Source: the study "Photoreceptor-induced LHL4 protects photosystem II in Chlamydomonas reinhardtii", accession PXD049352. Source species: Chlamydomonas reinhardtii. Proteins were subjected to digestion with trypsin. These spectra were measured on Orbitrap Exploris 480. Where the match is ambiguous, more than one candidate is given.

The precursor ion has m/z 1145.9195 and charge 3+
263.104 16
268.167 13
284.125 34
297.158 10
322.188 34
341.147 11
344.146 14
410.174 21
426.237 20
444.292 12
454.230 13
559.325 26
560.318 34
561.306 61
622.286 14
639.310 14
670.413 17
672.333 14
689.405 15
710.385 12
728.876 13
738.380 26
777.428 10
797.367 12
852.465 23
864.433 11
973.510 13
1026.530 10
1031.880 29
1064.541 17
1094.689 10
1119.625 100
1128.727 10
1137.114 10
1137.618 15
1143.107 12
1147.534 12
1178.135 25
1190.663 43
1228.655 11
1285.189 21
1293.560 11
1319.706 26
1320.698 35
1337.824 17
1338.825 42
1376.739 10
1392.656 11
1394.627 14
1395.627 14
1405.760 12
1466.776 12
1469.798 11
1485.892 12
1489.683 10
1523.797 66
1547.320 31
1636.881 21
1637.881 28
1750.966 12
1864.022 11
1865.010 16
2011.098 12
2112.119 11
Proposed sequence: DDLPDAGLANVAATTFNLLGFEAPGIYKPSMVK [99%]
Formula: C156H243N37O48S
Theoretical neutral mass: 3434.7432 Da
Precursor mass error: -1.9 ppm
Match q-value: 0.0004
From protein: phosphoglycerate mutase (2,3-diphosphoglycerate-independent) (CHLRE_06g272050v5, A8HVU5)
Residues whose order the peaks leave open: D1-L3, P4-G7, A9-V11, A12-T14, N17-L18, P24-I26, P29-K33
Ion assignments: 268.167 = int. PGI, 284.125 = int. PDA, 341.147 = int. PDAG, 344.146 = b3, 454.230 = int. PDAGL, 559.325 = int. PGIYK, 560.318 = y10 2+, 561.306 = y5, 689.405 = y6, 797.367 = b8, 852.465 = y7, 1119.625 = y10, 1178.135 = y22 2+, 1190.663 = y11, 1319.706 = y12, 1320.698 = y12 M+1, 1376.739 = y26 2+, 1466.776 = y13, 1523.797 = y14, 1636.881 = y15, 1637.881 = y15 M+1, 1864.022 = y17, 2011.098 = y18, 2112.119 = y19